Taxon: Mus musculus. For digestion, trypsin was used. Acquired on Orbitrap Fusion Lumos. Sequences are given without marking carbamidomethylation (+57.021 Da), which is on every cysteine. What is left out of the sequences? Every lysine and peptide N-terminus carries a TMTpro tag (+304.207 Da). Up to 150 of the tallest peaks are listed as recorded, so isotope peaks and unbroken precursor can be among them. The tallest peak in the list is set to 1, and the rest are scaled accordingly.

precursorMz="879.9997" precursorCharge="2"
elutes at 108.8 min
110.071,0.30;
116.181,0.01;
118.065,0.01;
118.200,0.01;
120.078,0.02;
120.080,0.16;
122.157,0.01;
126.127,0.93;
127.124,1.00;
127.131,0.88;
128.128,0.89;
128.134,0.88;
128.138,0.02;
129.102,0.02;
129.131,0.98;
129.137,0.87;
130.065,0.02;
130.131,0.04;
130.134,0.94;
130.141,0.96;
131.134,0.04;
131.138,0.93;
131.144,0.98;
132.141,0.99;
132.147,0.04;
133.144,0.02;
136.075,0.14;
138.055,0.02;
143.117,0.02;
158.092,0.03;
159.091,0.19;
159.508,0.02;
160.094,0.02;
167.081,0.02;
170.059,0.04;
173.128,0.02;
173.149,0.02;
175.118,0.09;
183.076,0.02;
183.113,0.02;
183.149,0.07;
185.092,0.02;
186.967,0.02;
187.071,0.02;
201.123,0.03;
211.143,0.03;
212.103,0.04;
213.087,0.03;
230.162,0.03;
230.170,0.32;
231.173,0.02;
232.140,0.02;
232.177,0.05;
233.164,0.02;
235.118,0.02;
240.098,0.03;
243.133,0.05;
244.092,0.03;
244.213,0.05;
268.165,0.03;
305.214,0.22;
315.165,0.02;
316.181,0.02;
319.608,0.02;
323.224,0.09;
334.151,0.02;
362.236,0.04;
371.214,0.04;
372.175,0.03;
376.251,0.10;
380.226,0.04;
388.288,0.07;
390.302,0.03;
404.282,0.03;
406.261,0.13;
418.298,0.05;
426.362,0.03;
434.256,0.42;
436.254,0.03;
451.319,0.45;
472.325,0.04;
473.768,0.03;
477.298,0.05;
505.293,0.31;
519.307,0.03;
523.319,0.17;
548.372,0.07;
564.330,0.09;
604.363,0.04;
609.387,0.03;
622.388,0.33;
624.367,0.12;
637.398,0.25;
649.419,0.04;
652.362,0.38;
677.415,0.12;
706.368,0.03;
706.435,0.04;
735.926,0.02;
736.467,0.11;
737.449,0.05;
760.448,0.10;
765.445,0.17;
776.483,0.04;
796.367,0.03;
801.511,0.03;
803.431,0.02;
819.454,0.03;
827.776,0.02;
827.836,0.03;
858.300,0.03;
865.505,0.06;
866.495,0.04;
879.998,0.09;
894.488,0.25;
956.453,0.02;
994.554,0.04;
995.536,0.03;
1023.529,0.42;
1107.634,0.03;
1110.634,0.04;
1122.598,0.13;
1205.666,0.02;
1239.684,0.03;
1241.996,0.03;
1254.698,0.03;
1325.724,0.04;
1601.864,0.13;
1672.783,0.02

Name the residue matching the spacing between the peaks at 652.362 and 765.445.
The gap is 113.083, which matches leucine or isoleucine (L/I), residue mass 113.084.

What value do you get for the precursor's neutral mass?
1757.985 Da = 2 × (m/z − 1.00728).

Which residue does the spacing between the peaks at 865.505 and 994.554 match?
Between the peaks lies a gap of 129.049, matching glutamate (E), for which the residue mass is 129.043.

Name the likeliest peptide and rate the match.
1. EAFLEEVWK, 99%

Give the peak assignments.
[(127.124, "tag reporter"), (132.141, "tag reporter"), (129.131, "tag reporter"), (131.144, "tag reporter"), (130.141, "tag reporter"), (130.134, "tag reporter"), (131.138, "tag reporter"), (126.127, "tag reporter"), (128.128, "tag reporter"), (127.131, "tag reporter"), (128.134, "tag reporter"), (129.137, "tag reporter"), (451.319, "y1"), (1023.529, "b6"), (434.256, "b1"), (652.362, "b3"), (505.293, "b2"), (637.398, "y2"), (894.488, "b5"), (305.214, "intact tag"), (159.091, "W immonium"), (765.445, "b4"), (120.080, "F immonium"), (1122.598, "b7"), (406.261, "a1"), (624.367, "a3"), (736.467, "y3"), (879.998, "precursor(2+)"), (865.505, "y4"), (243.133, "LE internal"), (737.449, "a4"), (477.298, "a2"), (994.554, "y5"), (131.134, "tag reporter"), (866.495, "a5"), (132.147, "tag reporter"), (130.131, "tag reporter"), (1254.698, "y7"), (995.536, "a6"), (1107.634, "y6"), (372.175, "LEE internal"), (128.138, "tag reporter"), (160.094, "W immonium 13C"), (133.144, "tag reporter")]

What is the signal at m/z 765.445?
The peak at m/z 765.445 comes from b4, that is, the first 4 residues (EAFL), charge 1+.

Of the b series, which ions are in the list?
b1, b2, b3, b4, b5, b6 and b7.

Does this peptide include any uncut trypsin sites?
The peptide contains none.